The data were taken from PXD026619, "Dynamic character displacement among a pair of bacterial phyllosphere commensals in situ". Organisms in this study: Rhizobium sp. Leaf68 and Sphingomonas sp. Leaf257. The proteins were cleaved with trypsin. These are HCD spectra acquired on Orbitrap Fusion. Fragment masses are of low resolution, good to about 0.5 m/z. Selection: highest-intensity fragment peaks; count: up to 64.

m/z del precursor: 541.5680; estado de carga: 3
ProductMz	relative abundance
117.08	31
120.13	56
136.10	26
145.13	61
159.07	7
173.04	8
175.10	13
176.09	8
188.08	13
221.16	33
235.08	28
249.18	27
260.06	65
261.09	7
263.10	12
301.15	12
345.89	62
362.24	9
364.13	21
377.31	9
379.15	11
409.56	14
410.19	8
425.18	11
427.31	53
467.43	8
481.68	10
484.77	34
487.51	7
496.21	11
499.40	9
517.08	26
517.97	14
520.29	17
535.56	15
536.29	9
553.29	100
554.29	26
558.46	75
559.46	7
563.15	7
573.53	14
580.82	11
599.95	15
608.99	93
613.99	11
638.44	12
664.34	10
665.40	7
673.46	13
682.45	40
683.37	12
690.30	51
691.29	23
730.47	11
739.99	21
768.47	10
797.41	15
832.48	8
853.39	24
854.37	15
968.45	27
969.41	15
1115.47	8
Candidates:
- SGDFTFDYHGAYSR [very high, 99%]
Mods: none
Calculated monoisotopic mass: 1621.6797 Da
Mass error: +1.5 ppm
Share of listed intensity explained: 68%
Measured neutral mass: 1621.682 Da
Stretches of unproven order: Y12-S13
Explained peaks: [(175.10, "y1"), (425.18, "y3"), (496.21, "y4"), (553.29, "y5"), (690.30, "y6"), (345.89, "y6²⁺"), (853.39, "y7"), (427.31, "y7²⁺"), (968.45, "y8"), (484.77, "y8²⁺"), (1115.47, "y9"), (558.46, "y9²⁺"), (608.99, "y10²⁺"), (682.45, "y11²⁺"), (739.99, "y12²⁺"), (768.47, "y13²⁺"), (145.13, "b2"), (260.06, "b3"), (467.43, "b8²⁺"), (117.08, "a2"), (379.15, "a4"), (599.95, "b11²⁺ or y10-H2O²⁺"), (120.13, "immonium F"), (136.10, "immonium Y"), (554.29, "y5 M+1"), (691.29, "y6 M+1"), (854.37, "y7 M+1"), (969.41, "y8 M+1")]